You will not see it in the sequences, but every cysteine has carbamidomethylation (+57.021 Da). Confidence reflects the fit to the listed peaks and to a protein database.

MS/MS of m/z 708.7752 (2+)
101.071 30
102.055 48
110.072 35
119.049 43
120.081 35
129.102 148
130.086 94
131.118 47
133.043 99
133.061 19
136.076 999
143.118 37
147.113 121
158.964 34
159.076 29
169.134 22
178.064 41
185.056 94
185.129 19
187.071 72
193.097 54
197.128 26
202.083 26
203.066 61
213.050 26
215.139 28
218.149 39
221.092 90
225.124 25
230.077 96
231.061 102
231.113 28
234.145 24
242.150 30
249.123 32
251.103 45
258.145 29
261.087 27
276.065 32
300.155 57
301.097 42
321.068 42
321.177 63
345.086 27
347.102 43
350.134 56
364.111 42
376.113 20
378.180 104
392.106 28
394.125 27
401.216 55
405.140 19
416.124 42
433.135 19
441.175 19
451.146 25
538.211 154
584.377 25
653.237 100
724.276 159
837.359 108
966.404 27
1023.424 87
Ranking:
1. DN(deam)YGELADCCAK, 98%
Calculated mass: 1415.5333 Da; Precursor error: +1.8 ppm; Matched intensity: 72%; Cleavages seen: 10 of 11; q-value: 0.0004; Protein: Albumin (Alb, P02770); Location: 106-117; Neutral mass: 1415.536 Da; Order not fixed by the main ion series: D1-N2
Peak annotations: 102.055 Imm-E, 129.102 y1-18, 130.086 y1-17, 133.043 Imm-C(cam), 136.076 Imm-Y, 147.113 y1, 159.076 int GE-28, 185.129 int LA, 187.071 int GE, 193.097 int YG-28, 203.066 a2, 213.050 b2-18, 218.149 y2, 221.092 int YG, 231.061 b2, 276.065 int DC, 300.155 int GEL, 321.068 int CC, 347.102 int ADC, 350.134 int YGE, 376.113 b3-18, 378.180 y3, 392.106 int CCA, 394.125 b3, 433.135 b4-18, 451.146 b4, 538.211 y4, 653.237 y5, 724.276 y6, 837.359 y7, 966.404 y8, 1023.424 y9

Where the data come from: Species of origin: Rattus norvegicus. Sample details: method: nanoLC-MS/MS, data-dependent acquisition, label-free. The proteins had been digested by trypsin.